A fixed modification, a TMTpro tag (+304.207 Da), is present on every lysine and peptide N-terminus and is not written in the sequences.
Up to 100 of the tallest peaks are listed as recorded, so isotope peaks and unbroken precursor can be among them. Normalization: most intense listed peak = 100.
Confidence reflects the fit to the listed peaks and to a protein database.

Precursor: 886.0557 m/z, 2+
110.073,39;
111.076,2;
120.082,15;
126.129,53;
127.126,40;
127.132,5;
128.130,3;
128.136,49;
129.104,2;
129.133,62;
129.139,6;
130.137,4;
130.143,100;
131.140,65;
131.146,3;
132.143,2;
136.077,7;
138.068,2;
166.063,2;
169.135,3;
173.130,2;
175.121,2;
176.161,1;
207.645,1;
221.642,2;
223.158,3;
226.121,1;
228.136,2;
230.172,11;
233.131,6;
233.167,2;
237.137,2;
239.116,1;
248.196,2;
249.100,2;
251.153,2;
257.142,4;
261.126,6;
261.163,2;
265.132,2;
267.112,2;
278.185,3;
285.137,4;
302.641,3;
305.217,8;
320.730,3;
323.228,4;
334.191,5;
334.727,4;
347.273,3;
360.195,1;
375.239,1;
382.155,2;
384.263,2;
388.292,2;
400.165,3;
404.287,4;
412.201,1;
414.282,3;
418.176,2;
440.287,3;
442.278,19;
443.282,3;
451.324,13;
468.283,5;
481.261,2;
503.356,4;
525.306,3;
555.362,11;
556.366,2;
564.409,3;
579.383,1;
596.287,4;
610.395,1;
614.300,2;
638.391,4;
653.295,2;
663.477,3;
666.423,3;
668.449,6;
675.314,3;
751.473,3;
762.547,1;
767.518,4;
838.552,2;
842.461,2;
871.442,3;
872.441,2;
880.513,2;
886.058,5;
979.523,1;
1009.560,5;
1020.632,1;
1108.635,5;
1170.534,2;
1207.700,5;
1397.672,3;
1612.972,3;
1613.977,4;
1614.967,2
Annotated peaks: 451.324 y1 +K, 564.409 y2 +I, 663.477 y3 +V, 762.547 y4 +V, 1020.632 y6 +EE, 468.283 b1 +Y, 525.306 b2 +G, 638.391 b3 +I, 751.473 b4 +I, 880.513 b5 +E, 1009.560 b6 +E, 1108.635 b7 +V, 1207.700 b8 +V, 440.287 a1, 610.395 a3, 886.058 precursor(2+), 136.077 imm(Y), 305.217 whole tag, 126.129 reporter, 127.126 reporter, 127.132 reporter, 128.130 reporter, 128.136 reporter, 129.133 reporter, 129.139 reporter, 130.137 reporter, 130.143 reporter, 131.140 reporter, 131.146 reporter, 132.143 reporter
Sequences that fit:
1) YGIIEEVVIK (firm)
Formula: C71[13C]14H141N13[15N]4O22 | Calculated monoisotopic mass: 1770.0788 Da | Precursor mass error: +10.2 ppm | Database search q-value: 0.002 | Protein match: Putative RNA-binding protein 15B (Rbm15b, Q6PHZ5) | Position in protein: 356-365 | Precursor neutral mass: 1770.097 Da

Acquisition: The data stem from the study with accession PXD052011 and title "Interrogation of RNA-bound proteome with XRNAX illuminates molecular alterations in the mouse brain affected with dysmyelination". Sample species: Mus musculus. Sample details: material: whole brain. Cleaved with trypsin. Mass spectrometer: Q Exactive HF-X. Fragmentation method: HCD.